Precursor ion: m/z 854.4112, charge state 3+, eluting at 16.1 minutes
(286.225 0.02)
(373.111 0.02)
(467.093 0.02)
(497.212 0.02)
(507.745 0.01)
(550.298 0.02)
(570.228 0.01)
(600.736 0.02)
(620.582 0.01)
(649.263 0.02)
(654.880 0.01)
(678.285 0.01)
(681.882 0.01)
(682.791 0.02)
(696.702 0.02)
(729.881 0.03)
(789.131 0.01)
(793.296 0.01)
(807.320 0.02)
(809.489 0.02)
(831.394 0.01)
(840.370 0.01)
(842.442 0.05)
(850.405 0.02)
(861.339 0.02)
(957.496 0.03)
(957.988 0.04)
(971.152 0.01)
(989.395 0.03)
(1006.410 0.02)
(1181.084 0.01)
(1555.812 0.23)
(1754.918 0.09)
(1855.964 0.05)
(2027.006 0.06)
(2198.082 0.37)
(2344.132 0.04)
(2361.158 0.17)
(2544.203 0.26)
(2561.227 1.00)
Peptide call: AEYGNNGTAQPNDSSFVHLVTALR (fairly high, 90%)
PTMs: none
Chemical formula: C110H169N33O38
Bond coverage: 10 of 23
Precursor neutral mass: 2560.212 Da
Cleavage: one end was not made by the enzyme
Residues whose order the peaks leave open: A1-E2, G4-N5, N12-V17, H18-R24
Peaks accounted for:
  809.489 y7
  729.881 y13^2
  1555.812 y14
  842.442 y15^2
  1754.918 y16
  1855.964 y17
  2027.006 y19
  2198.082 y21
  2361.158 y22
  1181.084 y22^2
  649.263 b6
  807.320 b8
  1006.410 b10
  2344.132 y22-17
  861.339 b9-17
  989.395 b10-17
  2561.227 precursor

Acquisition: Proteolysis was carried out with trypsin. Which instrument and fragmentation? timsTOF Pro and CID.